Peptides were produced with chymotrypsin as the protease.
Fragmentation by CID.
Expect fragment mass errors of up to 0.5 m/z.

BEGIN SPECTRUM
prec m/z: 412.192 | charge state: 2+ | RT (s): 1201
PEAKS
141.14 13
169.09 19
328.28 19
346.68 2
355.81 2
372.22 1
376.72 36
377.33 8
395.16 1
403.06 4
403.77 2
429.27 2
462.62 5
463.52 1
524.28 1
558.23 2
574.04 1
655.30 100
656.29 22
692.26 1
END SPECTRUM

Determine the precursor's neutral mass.
From (m/z − 1.00728) × 2 we get 822.369 Da.

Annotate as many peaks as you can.
429.27 is y3, 655.30 is y5, 328.28 is y5++, 376.72 is y6++, 169.09 is b2, 395.16 is b4, 692.26 is b6, 346.68 is b6++, 377.33 is b4-H2O, 141.14 is a2, 403.06 is p-H2O++, 656.29 is y5 M+1

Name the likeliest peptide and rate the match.
APPEC[Carbamidomethyl]HL (0.99)